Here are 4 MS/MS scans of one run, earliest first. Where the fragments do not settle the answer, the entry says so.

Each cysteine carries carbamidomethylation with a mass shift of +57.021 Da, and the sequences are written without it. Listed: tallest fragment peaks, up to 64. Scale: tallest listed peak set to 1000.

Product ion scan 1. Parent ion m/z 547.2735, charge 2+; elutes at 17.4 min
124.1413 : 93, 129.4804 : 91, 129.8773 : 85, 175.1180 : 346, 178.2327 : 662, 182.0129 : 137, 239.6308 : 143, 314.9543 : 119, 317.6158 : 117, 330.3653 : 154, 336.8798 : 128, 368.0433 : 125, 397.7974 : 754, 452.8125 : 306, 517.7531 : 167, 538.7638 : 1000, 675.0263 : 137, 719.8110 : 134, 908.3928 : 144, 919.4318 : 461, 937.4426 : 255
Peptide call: no peptide assigned

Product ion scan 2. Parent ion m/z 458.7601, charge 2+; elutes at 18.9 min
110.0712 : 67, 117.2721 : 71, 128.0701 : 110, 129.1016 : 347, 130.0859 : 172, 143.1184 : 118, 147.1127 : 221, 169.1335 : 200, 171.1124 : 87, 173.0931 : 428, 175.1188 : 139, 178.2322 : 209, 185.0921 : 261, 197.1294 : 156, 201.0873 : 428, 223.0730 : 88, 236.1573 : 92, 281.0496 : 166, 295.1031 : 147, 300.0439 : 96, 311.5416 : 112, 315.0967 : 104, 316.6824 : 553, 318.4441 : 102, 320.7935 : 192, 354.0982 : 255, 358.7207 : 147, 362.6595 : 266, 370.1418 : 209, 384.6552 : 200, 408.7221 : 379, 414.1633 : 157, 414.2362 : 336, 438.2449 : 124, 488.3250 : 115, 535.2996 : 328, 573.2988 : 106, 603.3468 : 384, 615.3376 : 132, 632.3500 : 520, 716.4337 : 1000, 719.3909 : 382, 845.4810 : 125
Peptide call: AEIDNVKK
Estimated confidence: 85%
Other possibilities: other - 15%
Elemental formula: C39H69N11O14 | Bond coverage: 5 of 7 | Organism: Homo sapiens
Peak assignments: 129.1016 = y1-H2O, 130.0859 = y1-NH3, 147.1127 = y1, 173.0931 = a2, 201.0873 = b2, 358.7207 = y6++, 414.2362 = y7-H2O++, 488.3250 = y4, 603.3468 = y5, 716.4337 = y6, 845.4810 = y7

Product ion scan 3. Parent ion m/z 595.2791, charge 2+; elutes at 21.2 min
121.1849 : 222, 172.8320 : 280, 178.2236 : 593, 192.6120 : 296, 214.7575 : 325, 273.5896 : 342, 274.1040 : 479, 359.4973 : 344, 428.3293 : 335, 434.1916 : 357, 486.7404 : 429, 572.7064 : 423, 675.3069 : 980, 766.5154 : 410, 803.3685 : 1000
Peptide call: SGELQGDEAQR
Estimated confidence: 85%
Other possibilities: other - 15%
Elemental formula: C46H76N16O21 | Bond coverage: 3 of 10 | Organism: Mus musculus
Peak assignments: 274.1040 = b3, 675.3069 = y6, 803.3685 = y7

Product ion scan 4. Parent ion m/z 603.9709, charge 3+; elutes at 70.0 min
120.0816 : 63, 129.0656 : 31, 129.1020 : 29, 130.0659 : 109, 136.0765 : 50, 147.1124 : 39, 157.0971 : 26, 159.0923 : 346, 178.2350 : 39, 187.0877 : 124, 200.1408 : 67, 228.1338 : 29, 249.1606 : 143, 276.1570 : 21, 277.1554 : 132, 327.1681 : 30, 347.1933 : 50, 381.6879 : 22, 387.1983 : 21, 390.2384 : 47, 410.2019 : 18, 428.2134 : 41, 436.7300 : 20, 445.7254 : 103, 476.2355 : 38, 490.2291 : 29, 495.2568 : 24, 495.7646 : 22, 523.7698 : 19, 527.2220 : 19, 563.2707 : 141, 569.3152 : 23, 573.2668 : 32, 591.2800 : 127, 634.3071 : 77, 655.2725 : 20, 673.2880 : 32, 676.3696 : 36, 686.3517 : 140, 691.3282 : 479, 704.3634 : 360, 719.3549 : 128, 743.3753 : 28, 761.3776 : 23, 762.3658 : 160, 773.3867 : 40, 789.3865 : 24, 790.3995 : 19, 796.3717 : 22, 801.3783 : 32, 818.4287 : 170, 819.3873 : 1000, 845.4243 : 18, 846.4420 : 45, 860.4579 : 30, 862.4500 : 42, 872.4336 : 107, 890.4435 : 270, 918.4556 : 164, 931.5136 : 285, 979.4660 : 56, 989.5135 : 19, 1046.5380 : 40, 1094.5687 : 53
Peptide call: no peptide assigned

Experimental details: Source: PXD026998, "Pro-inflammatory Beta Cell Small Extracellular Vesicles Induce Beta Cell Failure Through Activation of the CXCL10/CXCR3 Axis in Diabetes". Species sampled: Mus musculus. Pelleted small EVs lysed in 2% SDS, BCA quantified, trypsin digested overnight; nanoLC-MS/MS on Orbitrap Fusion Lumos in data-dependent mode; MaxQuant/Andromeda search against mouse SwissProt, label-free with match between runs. Recorded for this sample: strain: MIN6; material: small extracellular vesicles from beta cells. Digestion enzyme: trypsin. Acquisition details: instrument Orbitrap Fusion Lumos, fragmentation HCD.